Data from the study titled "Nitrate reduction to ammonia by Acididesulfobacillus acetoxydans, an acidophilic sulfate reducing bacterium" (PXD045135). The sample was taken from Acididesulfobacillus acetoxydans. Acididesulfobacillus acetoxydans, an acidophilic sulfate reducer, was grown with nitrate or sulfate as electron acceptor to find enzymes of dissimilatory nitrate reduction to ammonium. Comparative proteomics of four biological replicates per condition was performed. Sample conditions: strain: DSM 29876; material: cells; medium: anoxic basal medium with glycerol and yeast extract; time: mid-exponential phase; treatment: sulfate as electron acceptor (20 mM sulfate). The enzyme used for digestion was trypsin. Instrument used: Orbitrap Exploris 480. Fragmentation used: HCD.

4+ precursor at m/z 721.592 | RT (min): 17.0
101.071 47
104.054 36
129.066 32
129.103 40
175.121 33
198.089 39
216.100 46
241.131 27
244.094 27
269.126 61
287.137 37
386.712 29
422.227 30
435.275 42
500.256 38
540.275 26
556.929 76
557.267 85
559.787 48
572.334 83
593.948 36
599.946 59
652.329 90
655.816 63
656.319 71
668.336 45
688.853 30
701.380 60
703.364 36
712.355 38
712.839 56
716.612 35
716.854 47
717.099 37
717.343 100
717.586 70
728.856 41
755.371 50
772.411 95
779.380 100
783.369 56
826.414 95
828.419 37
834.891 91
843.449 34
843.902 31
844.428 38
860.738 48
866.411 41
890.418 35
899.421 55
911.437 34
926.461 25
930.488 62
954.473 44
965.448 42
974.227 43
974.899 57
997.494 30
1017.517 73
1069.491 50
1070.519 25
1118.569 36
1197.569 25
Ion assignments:
a2	101.071
b2	129.066
y1	175.121
b3-H2O	198.089
b3	216.100
internal-DQ	244.094
b4-H2O	269.126
b4	287.137
y6²⁺	386.712
y7²⁺	422.227
y3	435.275
y9-H2O²⁺	500.256
y10²⁺	559.787
y4	572.334
y13²⁺	652.329
y5	701.380
precursor-NH3⁴⁺	717.343
y14²⁺	728.856
b8	755.371
y6	772.411
y15²⁺	779.380
b9	826.414
y16-H2O²⁺	834.891
y7	843.449
y16²⁺	843.902
y24³⁺	866.411
y17-NH3²⁺	899.421
y8	930.488
b10	954.473
y18²⁺	965.448
y9	1017.517
b11	1069.491
y10	1118.569
b12	1197.569
Proposed sequence: AGSAPKDQAQDQETH[Oxidation]GGATSSAAEHFLR
Reliability: fairly confident, 90%
Not ruled out: none
Mods: oxidation on H15
Molecular formula: C118H183N39O46
Monoisotopic mass: 2882.3179 Da
Cleavages seen: 20 of 27
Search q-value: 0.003
Source protein: YvlB/LiaX N-terminal domain-containing protein (DEACI_0703, A0A8S0WLK9)
Residues: 46-73
Protein's organism: Acididesulfobacillus acetoxydans
Precursor neutral mass: 2882.339 Da